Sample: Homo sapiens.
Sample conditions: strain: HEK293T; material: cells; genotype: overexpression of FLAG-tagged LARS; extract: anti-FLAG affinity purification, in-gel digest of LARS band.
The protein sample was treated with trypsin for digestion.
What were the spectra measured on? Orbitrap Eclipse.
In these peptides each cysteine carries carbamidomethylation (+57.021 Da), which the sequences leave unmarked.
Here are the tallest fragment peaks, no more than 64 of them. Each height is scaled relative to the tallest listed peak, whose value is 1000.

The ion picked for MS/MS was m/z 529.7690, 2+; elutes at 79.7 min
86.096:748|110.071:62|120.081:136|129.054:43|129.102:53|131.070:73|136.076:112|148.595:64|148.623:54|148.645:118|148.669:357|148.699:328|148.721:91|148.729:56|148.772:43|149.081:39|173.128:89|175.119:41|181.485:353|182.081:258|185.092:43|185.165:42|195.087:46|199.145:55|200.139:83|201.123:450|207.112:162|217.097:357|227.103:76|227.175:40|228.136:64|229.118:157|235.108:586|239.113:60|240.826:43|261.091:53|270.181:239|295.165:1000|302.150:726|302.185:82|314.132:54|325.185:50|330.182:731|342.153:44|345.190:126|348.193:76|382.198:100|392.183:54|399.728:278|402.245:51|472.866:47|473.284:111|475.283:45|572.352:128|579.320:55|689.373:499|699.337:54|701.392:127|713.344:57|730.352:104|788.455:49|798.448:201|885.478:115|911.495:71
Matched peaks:
175.12  y1+
402.25  y3+
473.28  y4+
572.35  y5+
701.39  y6+
798.45  y7+
399.73  y7++
885.48  y8+
261.09  b2+
86.10  imm. L/I
Top hit: (+42.01)-MSPEVALNR [99%]
Formula: C44H75N13O15S | Calculated monoisotopic mass: 1057.5226 Da | Share of listed intensity explained: 17% | Backbone bonds with an ion: 7 of 8 | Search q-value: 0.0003 | Protein match: BRISC and BRCA1-A complex member 2 (BABAM2, Q9NXR7) | Precursor neutral mass: 1057.523 Da | Residues whose order the peaks leave open: L7-N8